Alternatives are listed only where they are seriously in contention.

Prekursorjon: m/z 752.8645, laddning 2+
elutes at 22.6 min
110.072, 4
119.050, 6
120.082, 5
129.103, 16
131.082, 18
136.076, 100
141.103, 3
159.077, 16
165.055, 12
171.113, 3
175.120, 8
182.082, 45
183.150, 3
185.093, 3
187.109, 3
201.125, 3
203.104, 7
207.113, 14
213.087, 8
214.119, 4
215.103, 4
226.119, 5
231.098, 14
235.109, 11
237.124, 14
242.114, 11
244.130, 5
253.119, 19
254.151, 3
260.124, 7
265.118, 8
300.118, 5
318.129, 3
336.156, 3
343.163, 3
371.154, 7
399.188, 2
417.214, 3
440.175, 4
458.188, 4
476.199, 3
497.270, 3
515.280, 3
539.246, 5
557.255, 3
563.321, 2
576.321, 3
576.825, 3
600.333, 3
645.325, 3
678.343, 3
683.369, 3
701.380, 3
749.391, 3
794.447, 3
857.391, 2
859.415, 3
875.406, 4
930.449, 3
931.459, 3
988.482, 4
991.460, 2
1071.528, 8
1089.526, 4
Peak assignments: y1+ +Y at 182.08, y2+ +A at 253.12, y8+ at 930.45, b2+ +SA at 159.08, b3+ +T at 260.12, b5+ +ES at 476.20, b9+ at 875.41, y2-H2O+ at 235.11, b3-H2O+ at 242.11, b4-H2O+ at 371.15, b5-H2O+ at 458.19, b6-H2O+ at 557.26, b9-H2O+ at 857.39, b11-H2O+ at 1071.53, a2+ at 131.08, internal-GL at 171.11, internal-SV at 187.11, internal-TE-CO at 203.10, internal-TE-H2O at 213.09, internal-VD at 215.10, internal-TE at 231.10, internal-TY-CO at 237.12, internal-DK at 244.13, internal-TY at 265.12, internal-TES-H2O at 300.12, internal-TES at 318.13, internal-TYA at 336.16, Y immonium at 136.08
Candidate: SATESVDKGLTYAY
ID confidence: 99%
Mods: none; Precursor mass error: +3.4 ppm; Intensity explained: 68%; Source protein: Large ribosomal subunit protein bL20 (rplT, A0A0K2G7B9); Protein's organism: Nitrospira moscoviensis

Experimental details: The sample material stems from Nitrospira moscoviensis. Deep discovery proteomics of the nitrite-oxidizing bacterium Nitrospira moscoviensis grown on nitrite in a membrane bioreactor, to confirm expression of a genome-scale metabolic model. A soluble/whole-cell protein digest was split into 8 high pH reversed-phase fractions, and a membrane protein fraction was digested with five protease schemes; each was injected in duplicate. Sample details: strain: M-1; genome: NZ_CP011801.1; material: cells; medium: NOB mineral salts medium with nitrite; setting: membrane bioreactor, steady state; extract: membrane protein fraction (DDM solubilised). The peptides come from proteins digested with trypsin. Mass spectrometer: Q Exactive.